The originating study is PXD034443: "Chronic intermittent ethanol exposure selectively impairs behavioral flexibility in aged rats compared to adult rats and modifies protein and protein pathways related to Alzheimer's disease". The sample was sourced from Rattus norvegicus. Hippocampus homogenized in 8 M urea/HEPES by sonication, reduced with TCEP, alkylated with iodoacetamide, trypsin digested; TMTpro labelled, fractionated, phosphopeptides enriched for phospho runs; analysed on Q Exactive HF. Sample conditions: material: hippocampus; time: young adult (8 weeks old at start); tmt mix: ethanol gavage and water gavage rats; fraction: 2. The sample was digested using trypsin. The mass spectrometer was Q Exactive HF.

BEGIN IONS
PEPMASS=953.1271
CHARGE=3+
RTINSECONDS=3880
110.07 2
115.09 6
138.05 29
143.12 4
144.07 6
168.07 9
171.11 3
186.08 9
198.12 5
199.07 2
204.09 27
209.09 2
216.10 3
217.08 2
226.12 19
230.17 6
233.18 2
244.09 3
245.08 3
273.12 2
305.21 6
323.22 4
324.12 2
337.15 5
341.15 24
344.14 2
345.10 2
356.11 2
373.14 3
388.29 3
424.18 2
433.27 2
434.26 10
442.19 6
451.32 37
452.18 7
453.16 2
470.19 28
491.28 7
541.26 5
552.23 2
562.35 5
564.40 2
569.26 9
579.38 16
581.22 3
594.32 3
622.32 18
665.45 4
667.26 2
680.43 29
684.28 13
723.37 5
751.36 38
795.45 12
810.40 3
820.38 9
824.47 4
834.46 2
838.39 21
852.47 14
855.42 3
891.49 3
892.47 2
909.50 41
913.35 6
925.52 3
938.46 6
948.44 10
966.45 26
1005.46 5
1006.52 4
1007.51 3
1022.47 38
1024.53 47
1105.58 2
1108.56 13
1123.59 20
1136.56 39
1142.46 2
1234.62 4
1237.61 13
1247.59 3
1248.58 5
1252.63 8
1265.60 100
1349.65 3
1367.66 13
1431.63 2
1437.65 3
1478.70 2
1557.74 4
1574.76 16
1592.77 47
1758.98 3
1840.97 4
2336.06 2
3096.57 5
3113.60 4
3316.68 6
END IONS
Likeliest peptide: (+304.21)-EGMESQGLEPQDEVDGGDTQK(+304.21) 99%
Elemental formula: C105[13C]14H191N27[15N]4O47S; Error: +0.5 ppm; Matched intensity: 77%; Cleavages seen: 18 of 20; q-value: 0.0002; From protein: 1-phosphatidylinositol 3-phosphate 5-kinase (Pikfyve, A0A8I5YBG1); Residues whose order the peaks leave open: G7-L8, P10-Q11
Annotation: 143.12 internal GL-CO, 171.11 internal GL, 198.12 internal PQ-CO, 199.07 internal ES-H2O, 216.10 internal SQ, 217.08 internal ES, 226.12 internal PQ, 244.09 internal QD, 245.08 internal DE, 273.12 internal SQG, 305.21 whole tag, 341.15 internal PQD, 344.14 internal DEV, 345.10 internal DGGD, 373.14 internal QDE, 434.26 b1, 451.32 y1, 470.19 internal EPQD, 491.28 b2, 562.35 y2-NH3, 569.26 internal PQDEV, 579.38 y2, 594.32 a3, 622.32 b3, 680.43 y3, 684.28 internal PQDEVD, 723.37 a4, 751.36 b4, 795.45 y4, 810.40 a5, 820.38 b5-H2O, 834.46 y5-H2O, 838.39 b5, 852.47 y5, 891.49 y6-H2O, 892.47 y6-NH3, 909.50 y6, 938.46 a6, 948.44 b6-H2O, 966.45 b6, 1005.46 b7-H2O, 1006.52 y7-H2O, 1024.53 y7, 1105.58 y8-H2O, 1108.56 a8, 1123.59 y8, 1136.56 b8, 1234.62 y9-H2O, 1237.61 a9, 1247.59 b9-H2O, 1248.58 b9-NH3, 1252.63 y9, 1265.60 b9, 1349.65 y10-H2O, 1367.66 y10, 1478.70 y11-NH3, 1574.76 y12-H2O, 1592.77 y12